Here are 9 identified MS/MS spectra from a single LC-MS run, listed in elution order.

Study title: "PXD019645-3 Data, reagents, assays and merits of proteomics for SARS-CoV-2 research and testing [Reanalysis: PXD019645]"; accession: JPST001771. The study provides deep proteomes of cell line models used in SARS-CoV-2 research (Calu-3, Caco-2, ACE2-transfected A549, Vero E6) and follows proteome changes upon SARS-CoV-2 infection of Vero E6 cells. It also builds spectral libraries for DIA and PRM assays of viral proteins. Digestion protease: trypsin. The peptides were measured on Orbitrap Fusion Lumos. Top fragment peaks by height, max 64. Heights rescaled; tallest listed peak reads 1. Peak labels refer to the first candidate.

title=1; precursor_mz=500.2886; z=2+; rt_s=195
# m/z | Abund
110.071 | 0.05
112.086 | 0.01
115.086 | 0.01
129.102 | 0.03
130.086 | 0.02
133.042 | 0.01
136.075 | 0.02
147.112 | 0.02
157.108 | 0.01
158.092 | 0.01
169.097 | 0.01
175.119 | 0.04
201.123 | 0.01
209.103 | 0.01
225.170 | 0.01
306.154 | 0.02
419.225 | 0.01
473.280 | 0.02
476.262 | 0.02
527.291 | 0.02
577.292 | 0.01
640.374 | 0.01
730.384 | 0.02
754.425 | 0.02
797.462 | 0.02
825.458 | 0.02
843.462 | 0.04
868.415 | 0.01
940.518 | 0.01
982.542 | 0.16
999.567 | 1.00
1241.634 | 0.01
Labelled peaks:
999.567	precursor
175.119	y1
843.462	y7
825.458	b7
730.384	y6
527.291	b4
754.425	b6
797.462	a7
473.280	y4
158.092	y1-NH3
640.374	b5
112.086	imm. R-NH3
157.108	y1-H2O
Peptide candidates:
* RLQELNAR, 90%
Modified residues: none
Chemical formula: C41H74N16O13
Error: +0.5 ppm
Bond coverage: 6 of 7

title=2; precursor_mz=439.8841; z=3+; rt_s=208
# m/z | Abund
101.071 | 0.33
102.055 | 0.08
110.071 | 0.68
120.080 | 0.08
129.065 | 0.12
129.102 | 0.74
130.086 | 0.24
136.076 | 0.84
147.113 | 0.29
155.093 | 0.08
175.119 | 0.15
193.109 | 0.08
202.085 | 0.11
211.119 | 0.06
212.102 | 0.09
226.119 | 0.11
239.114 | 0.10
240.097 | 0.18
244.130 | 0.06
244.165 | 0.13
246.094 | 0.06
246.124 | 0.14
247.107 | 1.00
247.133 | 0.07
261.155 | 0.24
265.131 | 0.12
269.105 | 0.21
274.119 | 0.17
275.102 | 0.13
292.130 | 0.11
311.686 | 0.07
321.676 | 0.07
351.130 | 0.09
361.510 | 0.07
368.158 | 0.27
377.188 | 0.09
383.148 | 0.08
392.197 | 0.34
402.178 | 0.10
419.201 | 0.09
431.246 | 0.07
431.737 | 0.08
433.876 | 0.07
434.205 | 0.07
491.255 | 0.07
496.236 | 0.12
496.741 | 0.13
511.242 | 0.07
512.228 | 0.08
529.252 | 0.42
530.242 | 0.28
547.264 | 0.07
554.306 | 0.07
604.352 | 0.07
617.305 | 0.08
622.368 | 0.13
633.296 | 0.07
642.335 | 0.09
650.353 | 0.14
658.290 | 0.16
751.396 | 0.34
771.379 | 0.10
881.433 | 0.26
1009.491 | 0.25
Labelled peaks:
136.076	imm. Y
129.102	y1-H2O
110.071	imm. H
529.252	y4
392.197	y3
101.071	a1
147.113	y1
530.242	b4-H2O
881.433	y7-NH3
1009.491	y8-NH3
130.086	y1-NH3
261.155	y2
269.105	HM internal
274.119	b2-H2O
658.290	b5-H2O
275.102	b2-NH3
496.236	IHMN internal
265.131	y4²⁺
292.130	b2
402.178	b3-H2O
771.379	b6-H2O
377.188	y6-NH3²⁺
642.335	y5
512.228	y4-NH3
383.148	HMN internal
321.676	y5²⁺
434.205	precursor-NH3³⁺
511.242	y4-H2O
433.876	precursor-H2O³⁺
244.130	y2-NH3
Peptide candidates:
* QYQQQIHMNK, 99%
Modified residues: none
Chemical formula: C56H88N18O17S
Error: +0.7 ppm
Bond coverage: 6 of 9

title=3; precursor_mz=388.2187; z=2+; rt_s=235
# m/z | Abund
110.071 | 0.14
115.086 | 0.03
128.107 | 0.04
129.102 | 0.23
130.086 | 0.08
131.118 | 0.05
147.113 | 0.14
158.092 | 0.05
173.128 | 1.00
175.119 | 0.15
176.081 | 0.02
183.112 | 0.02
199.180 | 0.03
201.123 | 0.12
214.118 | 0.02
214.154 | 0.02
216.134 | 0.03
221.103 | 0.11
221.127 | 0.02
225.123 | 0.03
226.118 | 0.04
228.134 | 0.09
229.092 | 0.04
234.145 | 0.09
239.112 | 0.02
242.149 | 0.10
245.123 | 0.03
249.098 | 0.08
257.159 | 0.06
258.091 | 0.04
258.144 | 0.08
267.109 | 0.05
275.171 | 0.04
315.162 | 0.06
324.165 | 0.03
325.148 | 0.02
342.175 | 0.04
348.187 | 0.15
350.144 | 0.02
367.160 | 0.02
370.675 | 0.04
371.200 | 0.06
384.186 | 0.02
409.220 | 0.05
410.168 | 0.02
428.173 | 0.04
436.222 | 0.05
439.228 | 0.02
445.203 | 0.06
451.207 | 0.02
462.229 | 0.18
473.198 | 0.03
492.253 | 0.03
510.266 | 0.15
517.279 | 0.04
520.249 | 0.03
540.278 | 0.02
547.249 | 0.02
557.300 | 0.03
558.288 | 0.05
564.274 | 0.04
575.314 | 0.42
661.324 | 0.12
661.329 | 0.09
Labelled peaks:
173.128	a2
575.314	y5
129.102	y1-H2O
462.229	y4
348.187	y3
147.113	y1
201.123	b2
234.145	y2
228.134	LN internal
130.086	y1-NH3
445.203	y4-NH3
558.288	y5-NH3
342.175	LNN internal
229.092	NN internal
557.300	y5-H2O
216.134	y2-H2O
183.112	b2-H2O
Peptide candidates:
* SLLNNSK, 85%
* SIINNSK, 10%
Mass alone cannot separate the I and L versions.
Modified residues: none
Chemical formula: C32H58N10O12
Error: -0.9 ppm
Bond coverage: 5 of 6

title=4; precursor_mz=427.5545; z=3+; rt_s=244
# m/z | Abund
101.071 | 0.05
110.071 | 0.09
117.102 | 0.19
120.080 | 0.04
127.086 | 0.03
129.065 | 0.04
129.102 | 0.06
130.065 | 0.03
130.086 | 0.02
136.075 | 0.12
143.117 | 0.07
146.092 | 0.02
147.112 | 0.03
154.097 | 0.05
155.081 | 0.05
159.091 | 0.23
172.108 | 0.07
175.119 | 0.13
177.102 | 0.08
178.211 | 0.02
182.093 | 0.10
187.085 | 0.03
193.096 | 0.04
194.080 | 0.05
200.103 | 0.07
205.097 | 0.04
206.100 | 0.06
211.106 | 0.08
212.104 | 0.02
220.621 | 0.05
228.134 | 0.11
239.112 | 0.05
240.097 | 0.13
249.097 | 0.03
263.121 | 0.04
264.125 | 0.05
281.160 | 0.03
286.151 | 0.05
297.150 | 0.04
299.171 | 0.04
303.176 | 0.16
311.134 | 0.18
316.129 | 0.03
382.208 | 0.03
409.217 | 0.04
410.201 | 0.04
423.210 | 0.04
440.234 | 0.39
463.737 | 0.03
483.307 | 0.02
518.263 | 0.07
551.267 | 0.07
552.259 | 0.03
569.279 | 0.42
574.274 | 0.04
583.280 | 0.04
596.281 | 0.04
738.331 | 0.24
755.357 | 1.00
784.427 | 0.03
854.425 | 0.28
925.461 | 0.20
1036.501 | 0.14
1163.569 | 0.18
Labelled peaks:
755.357	y5
569.279	y4
440.234	y3
854.425	y6
738.331	y5-NH3
159.091	imm. W
925.461	y7
1163.569	y9-H2O
303.176	y2
1036.501	y8-NH3
175.119	y1
228.134	b2
110.071	imm. H
211.106	b2-NH3
172.108	QA-CO internal
200.103	QA internal
551.267	y4-H2O
518.263	y8-H2O²⁺
286.151	y2-NH3
220.621	y3²⁺
101.071	imm. Q
299.171	QAV internal
423.210	y3-NH3
410.201	b4-NH3
409.217	b4-H2O
316.129	WE internal
552.259	VWEH internal
Peptide candidates:
* VQQAVWEHQR, 99%
Modified residues: none
Chemical formula: C56H85N19O16
Error: -0.4 ppm
Bond coverage: 8 of 9

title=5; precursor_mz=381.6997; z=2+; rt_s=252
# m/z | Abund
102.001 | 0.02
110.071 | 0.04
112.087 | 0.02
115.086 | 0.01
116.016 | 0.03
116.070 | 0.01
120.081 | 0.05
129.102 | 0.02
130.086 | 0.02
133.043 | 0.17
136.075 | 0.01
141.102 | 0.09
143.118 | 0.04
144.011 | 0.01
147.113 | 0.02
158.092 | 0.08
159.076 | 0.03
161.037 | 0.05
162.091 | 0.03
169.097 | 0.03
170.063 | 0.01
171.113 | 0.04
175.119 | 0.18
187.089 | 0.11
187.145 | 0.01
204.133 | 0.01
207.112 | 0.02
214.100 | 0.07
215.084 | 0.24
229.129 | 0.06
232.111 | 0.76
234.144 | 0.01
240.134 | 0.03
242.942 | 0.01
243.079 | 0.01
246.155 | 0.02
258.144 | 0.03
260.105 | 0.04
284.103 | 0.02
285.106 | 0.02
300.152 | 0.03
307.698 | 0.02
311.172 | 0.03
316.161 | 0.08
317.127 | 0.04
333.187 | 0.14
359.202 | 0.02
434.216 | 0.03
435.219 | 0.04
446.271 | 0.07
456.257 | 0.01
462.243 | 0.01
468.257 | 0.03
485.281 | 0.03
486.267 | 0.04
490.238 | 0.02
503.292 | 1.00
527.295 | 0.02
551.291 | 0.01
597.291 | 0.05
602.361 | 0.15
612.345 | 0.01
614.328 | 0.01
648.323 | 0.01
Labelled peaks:
503.292	y5
232.111	a2
175.119	y1
133.043	a1
602.361	y6
333.187	y3
316.161	y3-NH3
158.092	y1-NH3
446.271	y4
229.129	y2-NH3
260.105	b2
317.127	b3
486.267	y5-NH3
143.118	GL-CO internal
171.113	GL internal
258.144	GLS internal
240.134	GLS-H2O internal
485.281	y5-H2O
159.076	SA internal
246.155	y2
112.087	imm. R-NH3
Peptide candidates:
* C[+57.0215]VGLSAR, 99%
Modified residues: carbamidomethylation on C1
Chemical formula: C30H55N11O10S
Error: -0.7 ppm
Bond coverage: 6 of 6

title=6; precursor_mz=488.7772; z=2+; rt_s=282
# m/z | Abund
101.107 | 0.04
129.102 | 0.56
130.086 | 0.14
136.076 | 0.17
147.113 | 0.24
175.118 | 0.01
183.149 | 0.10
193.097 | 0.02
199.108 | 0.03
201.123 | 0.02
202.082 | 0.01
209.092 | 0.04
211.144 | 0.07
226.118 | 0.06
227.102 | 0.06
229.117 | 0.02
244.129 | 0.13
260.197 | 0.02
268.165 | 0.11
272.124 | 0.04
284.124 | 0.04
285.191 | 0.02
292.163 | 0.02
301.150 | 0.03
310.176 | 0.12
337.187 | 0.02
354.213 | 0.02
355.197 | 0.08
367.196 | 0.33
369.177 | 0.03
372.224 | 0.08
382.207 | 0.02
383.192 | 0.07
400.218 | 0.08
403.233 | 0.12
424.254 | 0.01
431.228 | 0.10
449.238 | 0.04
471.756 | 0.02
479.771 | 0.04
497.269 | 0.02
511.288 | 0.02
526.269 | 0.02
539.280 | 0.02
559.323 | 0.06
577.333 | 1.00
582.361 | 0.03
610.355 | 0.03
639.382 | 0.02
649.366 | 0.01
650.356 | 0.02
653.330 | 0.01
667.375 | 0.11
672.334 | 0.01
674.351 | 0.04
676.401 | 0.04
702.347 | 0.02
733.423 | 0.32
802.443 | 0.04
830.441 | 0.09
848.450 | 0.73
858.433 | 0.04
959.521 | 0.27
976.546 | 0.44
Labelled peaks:
577.333	y5
848.450	y8
129.102	y1-H2O
976.546	precursor
367.196	y3
733.423	y7
147.113	y1
136.076	imm. Y
130.086	y1-NH3
244.129	b2
310.176	y2
667.375	b7
268.165	PIG internal
431.228	PIGY internal
183.149	PI-CO internal
830.441	b8
400.218	b4
372.224	a4
211.144	PI internal
383.192	b4-NH3
226.118	b2-H2O
227.102	b2-NH3
284.124	b3-NH3
802.443	a8
479.771	precursor-H2O²⁺
676.401	y6
272.124	DGV internal
101.107	a1
582.361	a6
369.177	DGVP internal
610.355	b6
301.150	b3
639.382	a7
497.269	b5
292.163	y2-H2O
382.207	b4-H2O
650.356	b7-NH3
649.366	b7-H2O
Peptide candidates:
* KDGVPIGYK, 99%
Modified residues: none
Chemical formula: C45H73N11O13
Error: +0.9 ppm
Bond coverage: 8 of 8

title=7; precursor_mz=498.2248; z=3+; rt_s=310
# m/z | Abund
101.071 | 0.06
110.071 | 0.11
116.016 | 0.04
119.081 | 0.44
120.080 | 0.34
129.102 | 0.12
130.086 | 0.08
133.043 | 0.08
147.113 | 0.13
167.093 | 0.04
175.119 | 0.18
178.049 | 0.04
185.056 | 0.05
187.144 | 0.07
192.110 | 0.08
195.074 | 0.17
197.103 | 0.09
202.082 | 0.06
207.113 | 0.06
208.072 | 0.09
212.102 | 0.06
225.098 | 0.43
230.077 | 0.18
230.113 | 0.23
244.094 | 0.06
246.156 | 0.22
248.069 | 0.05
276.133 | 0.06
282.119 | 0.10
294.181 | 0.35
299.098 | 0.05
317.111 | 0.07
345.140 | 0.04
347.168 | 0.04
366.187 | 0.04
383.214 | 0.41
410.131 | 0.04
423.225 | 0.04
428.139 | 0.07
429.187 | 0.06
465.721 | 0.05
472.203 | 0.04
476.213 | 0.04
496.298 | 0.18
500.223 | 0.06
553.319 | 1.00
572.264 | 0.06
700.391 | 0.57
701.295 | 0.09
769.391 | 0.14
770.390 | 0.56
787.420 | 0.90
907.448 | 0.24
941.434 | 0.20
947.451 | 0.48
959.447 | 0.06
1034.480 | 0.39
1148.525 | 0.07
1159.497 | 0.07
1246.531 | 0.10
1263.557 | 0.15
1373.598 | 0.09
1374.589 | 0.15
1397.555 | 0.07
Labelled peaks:
553.319	y5
787.420	y7
700.391	y6
770.390	y7-NH3
947.451	y8
383.214	y3
1034.480	y9
120.080	imm. F
230.113	b2
246.156	y2
175.119	y1
496.298	y4
230.077	DN internal
1263.557	y11
1374.589	y12-NH3
110.071	imm. H
1246.531	y11-NH3
1373.598	y12-H2O
192.110	y3²⁺
133.043	imm. C(cam)
317.111	DNS internal
1148.525	y10
212.102	b2-H2O
244.094	QD internal
101.071	imm. Q
202.082	NS internal
299.098	DNS-H2O internal
248.069	SC[+57.0215] internal
345.140	b3
366.187	y3-NH3
Peptide candidates:
* TQDNSC[+57.0215]SFGLHAR, 99%
Modified residues: carbamidomethylation on C6
Chemical formula: C60H93N21O22S
Error: +0.1 ppm
Bond coverage: 11 of 12

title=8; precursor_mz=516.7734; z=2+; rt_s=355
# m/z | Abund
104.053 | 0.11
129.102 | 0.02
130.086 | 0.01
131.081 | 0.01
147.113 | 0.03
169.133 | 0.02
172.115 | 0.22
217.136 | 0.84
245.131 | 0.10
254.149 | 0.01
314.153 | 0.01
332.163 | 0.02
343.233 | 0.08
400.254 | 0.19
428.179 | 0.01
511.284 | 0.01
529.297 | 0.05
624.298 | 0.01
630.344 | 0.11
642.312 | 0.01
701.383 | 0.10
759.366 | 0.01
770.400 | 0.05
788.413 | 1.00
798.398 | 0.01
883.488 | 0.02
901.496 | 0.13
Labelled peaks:
788.413	y8
217.136	a2
400.254	y4
901.496	y9
630.344	y6
104.053	imm. M
701.383	y7
245.131	b2
343.233	y3
529.297	y5
770.400	y8-H2O
147.113	y1
332.163	b3
129.102	y1-H2O
883.488	y9-H2O
254.149	GPV internal
130.086	y1-NH3
511.284	y5-H2O
314.153	b3-H2O
Peptide candidates:
* MISATEGPVK, 99%
Modified residues: none
Chemical formula: C44H77N11O15S
Error: +0.1 ppm
Bond coverage: 8 of 9

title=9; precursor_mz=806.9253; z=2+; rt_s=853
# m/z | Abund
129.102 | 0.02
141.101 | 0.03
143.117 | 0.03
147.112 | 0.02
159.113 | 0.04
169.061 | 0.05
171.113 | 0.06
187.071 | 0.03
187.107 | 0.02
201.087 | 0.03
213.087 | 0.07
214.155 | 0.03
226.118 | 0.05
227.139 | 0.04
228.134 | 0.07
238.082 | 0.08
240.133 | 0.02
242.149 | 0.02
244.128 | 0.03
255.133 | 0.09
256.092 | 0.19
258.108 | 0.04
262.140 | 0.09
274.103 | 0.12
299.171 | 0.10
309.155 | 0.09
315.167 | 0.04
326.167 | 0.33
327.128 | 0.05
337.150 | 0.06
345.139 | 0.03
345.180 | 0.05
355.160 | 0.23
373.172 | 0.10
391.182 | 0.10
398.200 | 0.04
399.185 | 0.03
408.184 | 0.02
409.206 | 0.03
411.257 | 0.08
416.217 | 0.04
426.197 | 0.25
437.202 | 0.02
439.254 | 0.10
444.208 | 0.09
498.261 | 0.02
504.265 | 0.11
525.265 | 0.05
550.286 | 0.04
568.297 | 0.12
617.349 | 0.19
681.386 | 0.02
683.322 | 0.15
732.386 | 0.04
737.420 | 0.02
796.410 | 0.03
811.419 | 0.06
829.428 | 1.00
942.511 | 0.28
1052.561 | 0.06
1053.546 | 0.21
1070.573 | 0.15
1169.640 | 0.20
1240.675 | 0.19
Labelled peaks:
829.428	y7
942.511	y8
426.197	b5-H2O
355.160	b4-H2O
1053.546	y9-NH3
1169.640	y10
1240.675	y11
256.092	b3-H2O
617.349	y5
1070.573	y9
683.322	PDLLED internal
568.297	PDLLE internal
274.103	b3
504.265	y4
373.172	b4
439.254	IPDL internal
391.182	y3
299.171	AVQ internal
262.140	y2
444.208	b5
213.087	PD internal
228.134	VQ internal
811.419	y7-H2O
1052.561	y9-H2O
171.113	VA internal
169.061	b2-H2O
525.265	b6-H2O
159.113	SV-CO internal
315.167	GSVA internal
416.217	a5
187.071	b2
143.117	VA-CO internal
244.128	y2-H2O
214.155	QI-CO internal
147.112	y1
242.149	QI internal
187.107	SV internal
129.102	y1-H2O
Peptide candidates:
* EGSVAVQIPDLLEDK, 99%
Modified residues: none
Chemical formula: C70H117N17O26
Error: +0.3 ppm
Bond coverage: 12 of 14